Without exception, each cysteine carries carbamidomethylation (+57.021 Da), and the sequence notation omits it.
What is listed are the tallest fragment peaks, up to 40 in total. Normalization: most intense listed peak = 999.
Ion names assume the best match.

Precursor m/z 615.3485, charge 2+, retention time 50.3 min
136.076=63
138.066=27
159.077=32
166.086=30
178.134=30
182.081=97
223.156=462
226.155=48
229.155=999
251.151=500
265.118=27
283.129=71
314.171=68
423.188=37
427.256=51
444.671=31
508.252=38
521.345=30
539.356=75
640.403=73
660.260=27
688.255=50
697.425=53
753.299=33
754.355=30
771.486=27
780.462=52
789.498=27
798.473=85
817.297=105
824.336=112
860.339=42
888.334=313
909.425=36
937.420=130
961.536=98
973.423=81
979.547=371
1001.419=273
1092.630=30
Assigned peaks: {"136.076": "immonium Y", "182.081": "y1", "223.156": "a2", "251.151": "b2", "265.118": "y2-H2O", "283.129": "y2", "423.188": "y4-H2O", "539.356": "internal PKLSI", "640.403": "internal PKLSIT", "771.486": "b7-H2O", "789.498": "b7", "961.536": "y9-H2O", "979.547": "y9", "1092.630": "y10"}
What it could be:
#1 HLPKLSITGTY (secure, 99%)
Modified residues: none; Molecular formula: C57H92N14O16; Monoisotopic mass: 1228.6816 Da; Precursor mass error: +0.7 ppm; Bond coverage: 5 of 10; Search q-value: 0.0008; Protein match: Alpha-1-antitrypsin (SERPINA1, P01009); Residues: 311-321; Neutral mass: 1228.682 Da

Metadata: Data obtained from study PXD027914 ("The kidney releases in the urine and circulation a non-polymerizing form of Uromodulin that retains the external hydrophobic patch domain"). Biological source: Homo sapiens. Recorded for this sample: method: Orbitrap Fusion Lumos, chymotrypsin digest, EThcD. Digestion enzyme: chymotrypsin. Peptides were fragmented with HCD.